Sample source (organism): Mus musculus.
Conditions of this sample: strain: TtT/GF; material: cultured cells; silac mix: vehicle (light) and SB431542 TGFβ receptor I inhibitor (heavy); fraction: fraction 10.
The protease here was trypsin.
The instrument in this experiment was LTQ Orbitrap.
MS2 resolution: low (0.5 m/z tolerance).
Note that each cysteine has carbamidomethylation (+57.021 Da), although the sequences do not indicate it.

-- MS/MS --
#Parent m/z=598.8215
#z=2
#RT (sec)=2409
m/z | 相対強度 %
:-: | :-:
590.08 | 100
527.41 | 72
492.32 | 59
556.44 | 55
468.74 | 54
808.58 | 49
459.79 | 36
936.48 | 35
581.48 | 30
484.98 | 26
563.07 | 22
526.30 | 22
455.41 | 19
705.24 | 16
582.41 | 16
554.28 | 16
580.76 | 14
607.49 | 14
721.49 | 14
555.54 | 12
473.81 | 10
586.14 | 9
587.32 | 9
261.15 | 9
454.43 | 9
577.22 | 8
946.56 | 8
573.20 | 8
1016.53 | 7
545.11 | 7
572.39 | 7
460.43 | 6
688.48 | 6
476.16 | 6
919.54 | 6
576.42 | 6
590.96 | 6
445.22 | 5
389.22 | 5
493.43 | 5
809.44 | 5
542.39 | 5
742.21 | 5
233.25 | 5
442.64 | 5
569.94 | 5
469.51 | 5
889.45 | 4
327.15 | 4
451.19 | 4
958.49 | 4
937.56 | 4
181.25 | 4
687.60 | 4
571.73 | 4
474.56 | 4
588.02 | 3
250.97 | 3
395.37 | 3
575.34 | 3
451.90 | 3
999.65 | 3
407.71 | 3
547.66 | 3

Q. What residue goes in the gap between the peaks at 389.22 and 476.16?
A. The difference is 86.94, which corresponds to serine (S), residue mass 87.03.

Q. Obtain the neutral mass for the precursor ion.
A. 1195.628 Da, the result of (m/z minus 1.00728) times 2.

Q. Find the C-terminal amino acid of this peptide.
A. Arginine, i.e. R.

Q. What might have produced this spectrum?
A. LFQSNDPTLR[Label:13C(6)] (0.99)

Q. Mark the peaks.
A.
181.25  y1
233.25  a2
261.15  b2
389.22  b3
395.37  y3
468.74  y8++
476.16  b4
492.32  y4
493.43  y4 iso1
542.39  y9++
572.39  b5-H2O
573.20  b5-NH3
590.08  precursor-H2O++
607.49  y5
705.24  b6
721.49  y6
808.58  y7
809.44  y7 iso1
919.54  y8-NH3
936.48  y8
937.56  y8 iso1
1016.53  b9